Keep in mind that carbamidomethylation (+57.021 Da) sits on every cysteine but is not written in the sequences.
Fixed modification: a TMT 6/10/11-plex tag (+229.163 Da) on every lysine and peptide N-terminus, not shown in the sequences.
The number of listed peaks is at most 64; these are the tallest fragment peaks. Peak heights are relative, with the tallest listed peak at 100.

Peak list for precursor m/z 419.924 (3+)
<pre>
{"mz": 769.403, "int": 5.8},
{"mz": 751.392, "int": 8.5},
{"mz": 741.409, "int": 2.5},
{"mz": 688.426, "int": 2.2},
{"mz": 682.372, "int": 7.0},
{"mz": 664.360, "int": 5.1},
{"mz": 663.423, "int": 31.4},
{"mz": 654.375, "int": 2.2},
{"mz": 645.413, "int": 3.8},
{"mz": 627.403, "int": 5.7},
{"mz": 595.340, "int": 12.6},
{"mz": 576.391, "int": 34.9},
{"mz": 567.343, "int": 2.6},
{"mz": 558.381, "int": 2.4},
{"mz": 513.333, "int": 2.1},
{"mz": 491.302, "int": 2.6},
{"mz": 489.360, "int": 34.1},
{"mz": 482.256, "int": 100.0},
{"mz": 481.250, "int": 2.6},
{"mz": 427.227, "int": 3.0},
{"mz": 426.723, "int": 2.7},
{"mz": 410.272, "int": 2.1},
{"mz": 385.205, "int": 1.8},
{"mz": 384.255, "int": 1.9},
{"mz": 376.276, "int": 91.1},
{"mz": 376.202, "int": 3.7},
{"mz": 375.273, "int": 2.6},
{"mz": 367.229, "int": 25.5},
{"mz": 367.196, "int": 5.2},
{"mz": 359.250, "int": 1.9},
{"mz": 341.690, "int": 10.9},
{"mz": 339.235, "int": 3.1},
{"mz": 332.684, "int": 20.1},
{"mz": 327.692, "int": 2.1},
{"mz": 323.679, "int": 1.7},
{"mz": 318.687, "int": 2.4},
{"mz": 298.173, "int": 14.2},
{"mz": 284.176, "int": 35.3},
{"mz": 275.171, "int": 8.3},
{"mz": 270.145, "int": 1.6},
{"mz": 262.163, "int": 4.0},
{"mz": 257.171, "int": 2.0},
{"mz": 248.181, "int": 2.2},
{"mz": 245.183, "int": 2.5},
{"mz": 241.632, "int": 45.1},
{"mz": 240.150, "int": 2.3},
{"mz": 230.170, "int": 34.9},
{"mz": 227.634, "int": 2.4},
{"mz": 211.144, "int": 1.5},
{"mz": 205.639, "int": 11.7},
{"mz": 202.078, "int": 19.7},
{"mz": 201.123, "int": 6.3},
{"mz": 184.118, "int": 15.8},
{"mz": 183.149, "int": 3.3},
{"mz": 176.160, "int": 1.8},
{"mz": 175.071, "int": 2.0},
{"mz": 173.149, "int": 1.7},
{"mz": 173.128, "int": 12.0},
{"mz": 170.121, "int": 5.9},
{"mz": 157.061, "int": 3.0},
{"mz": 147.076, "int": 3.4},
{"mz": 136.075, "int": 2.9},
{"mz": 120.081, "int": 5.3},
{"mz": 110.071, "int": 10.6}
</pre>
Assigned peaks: b2+ 482.256, y1+ 376.276, b2++ 241.632, intact tag 230.170, y3+ 576.391, y2+ 489.360, y4+ 663.423, b1+ 367.229, b4-H2O++ 332.684, b1++ 184.118, b3++ 298.173, b3+ 595.340, int. LS-CO 173.128, b4++ 341.690, imm(H) 110.071, b5-H2O+ 751.392, b4+ 682.372, int. LS 201.123, b5+ 769.403, b4-H2O+ 664.360, y4-H2O+ 645.413, b5-H2O++ 376.202, int. SS-CO 147.076, a1+ 339.235, int. SS-H2O 157.061, a3+ 567.343, y2++ 245.183, a5+ 741.409, y3-H2O+ 558.381, a4+ 654.375, int. SS 175.071, y1-NH3+ 359.250, b5++ 385.205
Peptide call: HDLSSLK (prob. 0.99)
Calculated monoisotopic mass: 1256.7494 Da
Precursor neutral mass: 1256.750 Da
Order not shown by the fragments: none

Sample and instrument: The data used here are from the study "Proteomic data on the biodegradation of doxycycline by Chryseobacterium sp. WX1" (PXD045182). The material is from Chryseobacterium sp. P567. The sample: strain: WX1; material: cells; time: 24 h; medium: doxycycline degradation medium. Protein digestion was performed with trypsin. Fragmentation by HCD; spectra measured on Orbitrap Exploris 480.